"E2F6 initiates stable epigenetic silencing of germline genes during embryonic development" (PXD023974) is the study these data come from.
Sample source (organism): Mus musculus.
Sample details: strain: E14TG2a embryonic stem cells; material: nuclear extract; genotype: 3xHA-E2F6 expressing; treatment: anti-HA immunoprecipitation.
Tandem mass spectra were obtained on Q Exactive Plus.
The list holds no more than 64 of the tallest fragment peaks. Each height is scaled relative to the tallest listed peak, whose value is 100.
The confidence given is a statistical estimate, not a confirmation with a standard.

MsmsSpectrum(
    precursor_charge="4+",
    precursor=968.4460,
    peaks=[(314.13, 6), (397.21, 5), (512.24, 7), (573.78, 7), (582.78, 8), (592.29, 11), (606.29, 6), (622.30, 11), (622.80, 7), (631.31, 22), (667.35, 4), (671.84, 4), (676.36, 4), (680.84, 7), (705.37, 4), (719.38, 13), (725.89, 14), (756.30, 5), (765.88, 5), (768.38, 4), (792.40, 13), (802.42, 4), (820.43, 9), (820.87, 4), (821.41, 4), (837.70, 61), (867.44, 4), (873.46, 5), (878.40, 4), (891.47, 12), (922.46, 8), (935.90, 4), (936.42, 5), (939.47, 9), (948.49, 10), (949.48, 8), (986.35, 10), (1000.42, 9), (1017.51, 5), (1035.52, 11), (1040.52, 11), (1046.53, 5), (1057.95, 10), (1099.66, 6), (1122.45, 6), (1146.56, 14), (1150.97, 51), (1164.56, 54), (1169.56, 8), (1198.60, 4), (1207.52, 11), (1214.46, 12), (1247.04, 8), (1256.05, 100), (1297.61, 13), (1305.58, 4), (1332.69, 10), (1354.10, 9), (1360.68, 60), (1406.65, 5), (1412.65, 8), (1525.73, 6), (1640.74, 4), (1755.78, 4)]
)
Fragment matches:
internal SEP	314.13
internal PIGE	397.21
internal PIGED	512.24
b12-H2O^2+	573.78
b12^2+	582.78
y4	592.29
b6	606.29
b13-H2O^2+	622.30
b13-NH3^2+	622.80
b13^2+	631.31
b14-H2O^2+	671.84
b14^2+	680.84
y5	705.37
b7	719.38
y6	792.40
b8-H2O	802.42
b8	820.43
y13^2+	820.87
y21^3+	837.70
b9-H2O	873.46
y14^2+	878.40
b9	891.47
y15^2+	935.90
y15^2+ isotope	936.42
y7	939.47
b10	948.49
y16^2+	1000.42
b11-H2O	1017.51
b11	1035.52
y8	1040.52
y17^2+	1057.95
y18^2+	1122.45
b12-H2O	1146.56
y19^2+	1150.97
b12	1164.56
y9	1169.56
y20^2+	1207.52
y21-H2O^2+	1247.04
y21^2+	1256.05
y10	1297.61
y22^2+	1305.58
a14	1332.69
y23^2+	1354.10
b14	1360.68
y11	1412.65
y12	1525.73
y13	1640.74
y14	1755.78
Leading candidate: SQGPVHITAGSEPVPIGEDEDDDLDQETFSIC[Carbamidomethyl]KER
Conf.: 99%
PTMs: carbamidomethylation on C32
Calculated monoisotopic mass: 3869.7538 Da
Explained intensity: 87%
Bonds covered: 26 of 34
Precursor neutral mass: 3869.755 Da
Residues the ladder does not order: S1-H6, C32-R35